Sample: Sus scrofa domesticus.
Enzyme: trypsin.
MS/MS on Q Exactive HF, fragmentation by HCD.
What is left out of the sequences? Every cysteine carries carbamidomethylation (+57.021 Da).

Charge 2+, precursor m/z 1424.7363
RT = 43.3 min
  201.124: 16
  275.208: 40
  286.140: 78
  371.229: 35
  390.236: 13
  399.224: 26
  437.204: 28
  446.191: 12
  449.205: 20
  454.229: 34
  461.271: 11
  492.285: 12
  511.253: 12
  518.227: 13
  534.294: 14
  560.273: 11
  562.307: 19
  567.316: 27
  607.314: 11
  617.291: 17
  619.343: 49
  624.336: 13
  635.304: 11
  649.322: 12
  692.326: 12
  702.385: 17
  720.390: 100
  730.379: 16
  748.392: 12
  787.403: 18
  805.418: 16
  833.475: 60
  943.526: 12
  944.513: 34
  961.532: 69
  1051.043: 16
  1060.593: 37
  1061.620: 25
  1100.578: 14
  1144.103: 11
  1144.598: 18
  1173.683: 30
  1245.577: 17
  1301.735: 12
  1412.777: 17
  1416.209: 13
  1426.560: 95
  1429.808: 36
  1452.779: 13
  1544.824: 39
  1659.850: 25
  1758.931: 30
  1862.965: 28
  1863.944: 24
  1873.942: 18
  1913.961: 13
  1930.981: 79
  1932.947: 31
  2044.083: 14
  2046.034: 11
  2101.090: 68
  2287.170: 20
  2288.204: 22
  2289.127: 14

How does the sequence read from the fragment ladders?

The precursor m/z of 1424.7363 at charge 2+ translates to a neutral mass of 2847.458 Da.

We read the y series from the C-terminus, starting from water plus a proton (19.018):
y2 275.208: +256.190 = maybe K + K
y3 390.236: +115.028 = D
y4 461.271: +71.035 = A
y6 619.343: +158.072 = possibly A + S, or G + T (order not shown)
y7 720.390: +101.047 = T
y8 833.475: +113.085 = L/I
y9 961.532: +128.057 = Q
y10 1060.593: +99.061 = V
y11 1173.683: +113.090 = L/I
y12 1301.735: +128.052 = Q
y13 1429.808: +128.073 = Q
y14 1544.824: +115.016 = D
y15 1659.850: +115.026 = D
y16 1758.931: +99.081 = V
y17 1873.942: +115.011 = D
y18 1930.981: +57.039 = G
y19 2044.083: +113.102 = L/I
y20 2101.090: +57.007 = G
Whole peptide (MH+) minus the last y ion: 747.38 = a gap of unknown composition

With a proton (1.007) as the starting point, the b ladder from the N-terminus reads:
b(n) 286.140: +285.133 = possibly E + R, or V + W (order not shown)
b(n) 399.224: +113.084 = L/I
b(n) 649.322: +250.098 = possibly S + Y (order not shown)
b(n) 748.392: +99.070 = V
b(n) 805.418: +57.026 = G
b(n) 2287.170: +1481.752 = a gap of unknown composition

Joining the ladders at b 2287.170 and y 619.343: 57.04 = G
Joining the ladders at b 2287.170 and y 461.271: 101.03 = T

These steps get as far as <285.133>L<250.098>VGLGDVDDQQLVQLTGTAD<256.190>, leaving the gaps open. L = Leu or Ile.

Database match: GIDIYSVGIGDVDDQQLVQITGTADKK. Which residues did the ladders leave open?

285.133: GID, 285.132 by calculation
250.098: YS, 250.095 by calculation
256.190: KK, 256.190 by calculation
Peptide mass: 2847.450 Da (calculated).

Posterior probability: 99%
Assignments:
* 275.208 = y_2
* 390.236 = y_3
* 461.271 = y_4
* 619.343 = y_6
* 720.390 = y_7
* 833.475 = y_8
* 961.532 = y_9
* 1060.593 = y_10
* 1173.683 = y_11
* 1301.735 = y_12
* 1429.808 = y_13
* 1544.824 = y_14
* 1659.850 = y_15
* 1758.931 = y_16
* 1873.942 = y_17
* 1930.981 = y_18
* 2044.083 = y_19
* 2101.090 = y_20
* 1051.043 = y_20(2+)
* 1100.578 = y_21(2+)
* 1144.103 = y_22(2+)
* 286.140 = b_3
* 399.224 = b_4
* 649.322 = b_6
* 748.392 = b_7
* 805.418 = b_8
* 2287.170 = b_22
* 702.385 = y_7-H2O
* 943.526 = y_9-H2O
* 944.513 = y_9-NH3
* 1412.777 = y_13-NH3
* 1913.961 = y_18-NH3
* 730.379 = b_7-H2O
* 787.403 = b_8-H2O
* 371.229 = a_4
* 1416.209 = prec-NH3(2+)
* 1144.598 = y_22(2+) M+1